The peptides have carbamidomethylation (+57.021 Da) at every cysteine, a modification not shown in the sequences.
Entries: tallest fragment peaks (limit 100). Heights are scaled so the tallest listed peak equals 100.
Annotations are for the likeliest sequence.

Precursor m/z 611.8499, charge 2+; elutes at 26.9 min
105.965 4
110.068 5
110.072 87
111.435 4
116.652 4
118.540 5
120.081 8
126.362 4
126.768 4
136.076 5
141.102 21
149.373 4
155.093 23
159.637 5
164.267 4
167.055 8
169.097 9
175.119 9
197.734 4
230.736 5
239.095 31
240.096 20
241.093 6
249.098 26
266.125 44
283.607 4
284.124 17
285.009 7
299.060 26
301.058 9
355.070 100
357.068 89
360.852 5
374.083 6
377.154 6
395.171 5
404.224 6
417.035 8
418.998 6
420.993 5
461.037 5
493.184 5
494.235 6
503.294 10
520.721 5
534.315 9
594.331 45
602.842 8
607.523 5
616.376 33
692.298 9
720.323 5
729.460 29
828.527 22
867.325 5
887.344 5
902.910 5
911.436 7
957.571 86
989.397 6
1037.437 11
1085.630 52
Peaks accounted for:
  175.119 y1+
  404.224 y3+
  503.294 y4+
  616.376 y5+
  729.460 y6+
  828.527 y7+
  957.571 y8+
  1085.630 y9+
  266.125 b2+
  395.171 b3+
  494.235 b4+
  534.315 y9-H2O++
  249.098 b2-NH3+
  377.154 b3-H2O+
  602.842 p-H2O++
  110.072 imm(H)
First choice: HQEVILVQTR (99%)
Elemental formula: C53H91N17O16
Calculated monoisotopic mass: 1221.6830 Da
Precursor error: +1.9 ppm
Protein: Transcriptional repressor protein YY1 (YY1, P25490)
Neutral mass: 1221.685 Da
Stretches of unproven order: Q8-T9

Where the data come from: The analysed material came from Homo sapiens. Conditions of this sample: strain: U2OS; material: cells; method: Q Exactive HF; fraction: F3. The spectra were recorded with HCD fragmentation.